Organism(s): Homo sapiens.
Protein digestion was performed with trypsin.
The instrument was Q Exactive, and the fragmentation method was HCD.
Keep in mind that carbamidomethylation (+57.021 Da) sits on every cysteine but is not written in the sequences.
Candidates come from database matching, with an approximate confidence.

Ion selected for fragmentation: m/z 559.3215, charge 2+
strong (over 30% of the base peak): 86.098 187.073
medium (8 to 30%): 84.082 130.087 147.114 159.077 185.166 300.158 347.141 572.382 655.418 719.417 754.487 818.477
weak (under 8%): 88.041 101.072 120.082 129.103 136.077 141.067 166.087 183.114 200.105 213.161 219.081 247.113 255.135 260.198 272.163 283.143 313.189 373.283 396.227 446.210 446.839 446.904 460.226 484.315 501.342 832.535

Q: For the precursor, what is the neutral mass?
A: 1116.628 Da, calculated as (m/z − 1.00728) × 2.

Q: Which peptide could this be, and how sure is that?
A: DALVM(+15.99)AQILK
Estimated confidence: 0.99
Alternative assignments: none found

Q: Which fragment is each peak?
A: 84.082 is K-NH3 immonium; 86.098 is L/I immonium; 88.041 is a1; 101.072 is Q immonium; 129.103 is y1-H2O; 130.087 is y1-NH3; 147.114 is y1; 159.077 is a2; 185.166 is internal-LV-CO; 187.073 is b2; 200.105 is internal-AQ; 213.161 is internal-LV; 219.081 is internal-M(+15.99)A; 247.113 is internal-VM(+15.99); 260.198 is y2; 272.163 is a3; 300.158 is b3; 313.189 is internal-AQI; 347.141 is internal-M(+15.99)AQ; 373.283 is y3; 446.210 is internal-VM(+15.99)AQ; 460.226 is internal-M(+15.99)AQI; 484.315 is y4-NH3; 501.342 is y4; 572.382 is y5; 655.418 is y6-CH4SO; 719.417 is y6; 754.487 is y7-CH4SO

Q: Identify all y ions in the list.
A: y1, y2, y3, y4, y5 and y6.

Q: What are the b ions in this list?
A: b2 and b3.

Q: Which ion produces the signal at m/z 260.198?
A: m/z 260.198 is labelled y2, which refers to the last 2 residues (LK), charge 1+.

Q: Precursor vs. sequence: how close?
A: The m/z should be 559.3179 in theory, so the error is +6.4 ppm.